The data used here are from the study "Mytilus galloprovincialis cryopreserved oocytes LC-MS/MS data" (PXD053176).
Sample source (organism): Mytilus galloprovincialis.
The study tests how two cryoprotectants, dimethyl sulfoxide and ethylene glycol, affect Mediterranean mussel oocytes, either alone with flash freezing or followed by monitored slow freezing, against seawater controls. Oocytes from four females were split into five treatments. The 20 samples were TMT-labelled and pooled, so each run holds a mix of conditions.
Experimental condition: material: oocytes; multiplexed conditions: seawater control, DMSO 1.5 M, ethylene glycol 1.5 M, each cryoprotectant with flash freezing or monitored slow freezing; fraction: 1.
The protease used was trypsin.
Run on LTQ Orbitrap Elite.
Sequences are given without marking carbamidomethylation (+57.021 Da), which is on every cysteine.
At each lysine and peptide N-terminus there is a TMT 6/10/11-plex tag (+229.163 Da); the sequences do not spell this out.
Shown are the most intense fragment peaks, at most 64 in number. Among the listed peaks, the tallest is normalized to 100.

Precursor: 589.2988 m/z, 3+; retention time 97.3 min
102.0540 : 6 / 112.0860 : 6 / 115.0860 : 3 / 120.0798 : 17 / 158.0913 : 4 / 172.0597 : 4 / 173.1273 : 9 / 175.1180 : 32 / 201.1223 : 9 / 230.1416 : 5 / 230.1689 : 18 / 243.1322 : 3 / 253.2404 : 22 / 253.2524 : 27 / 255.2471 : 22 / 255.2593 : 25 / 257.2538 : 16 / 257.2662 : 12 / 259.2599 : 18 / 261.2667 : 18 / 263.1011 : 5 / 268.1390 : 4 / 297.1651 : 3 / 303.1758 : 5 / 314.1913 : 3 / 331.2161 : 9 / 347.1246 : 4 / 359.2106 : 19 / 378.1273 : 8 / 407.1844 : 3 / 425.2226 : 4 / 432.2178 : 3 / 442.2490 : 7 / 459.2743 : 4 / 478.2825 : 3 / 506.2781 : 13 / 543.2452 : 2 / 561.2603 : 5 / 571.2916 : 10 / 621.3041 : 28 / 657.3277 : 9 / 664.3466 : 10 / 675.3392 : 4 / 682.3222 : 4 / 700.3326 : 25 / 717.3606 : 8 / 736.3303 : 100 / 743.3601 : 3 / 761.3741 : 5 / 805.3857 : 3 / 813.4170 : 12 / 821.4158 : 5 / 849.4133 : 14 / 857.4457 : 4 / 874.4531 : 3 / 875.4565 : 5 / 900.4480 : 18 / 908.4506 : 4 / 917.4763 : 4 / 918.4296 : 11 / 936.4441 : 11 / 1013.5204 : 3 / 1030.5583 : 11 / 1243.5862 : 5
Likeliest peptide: EFDDLSIEEQRR (firm)
Modified residues: only the fixed ones; Formula: C72[13C]4H121N20[15N]O27; Calculated monoisotopic mass: 1764.8845 Da; Share of listed intensity explained: 64%; Backbone bonds with an ion: 10 of 11; From protein: Calcium-transporting ATPase (MGAL_10B034809, A0A8B6G4E0); Protein positions: 657-668; Taxon: Mytilus galloprovincialis; Observed mass: 1764.875 Da; Order taken from the database: none
Marked peaks: y1 +R (175.12), y2 +R (331.22), y3 +Q (459.27), y3^2+ (230.14), y5 +EE (717.36), y7 +SI (917.48), y8 +L (1030.56), b1 +E (359.21), b2 +F (506.28), b3 +D (621.30), b4 +D (736.33), b5 +L (849.41), b6 +S (936.44), y1-17 (158.09), y2-17 (314.19), y3-17 (442.25), y4-17 (571.29), y5-17 (700.33), y6-17 (813.42), y7-17 (900.45), y10-17 (1243.59), b6-18 (918.43), a2 (478.28), a5 (821.42), a6 (908.45), int(LS-28) (173.13), int(LS) (201.12), int(IE) (243.13), int(FD) (263.10), int(FDD) (378.13), int(EEQR) (543.25), Imm-E (102.05), Imm-R-17 (112.09), Imm-F (120.08), cleaved tag (230.17)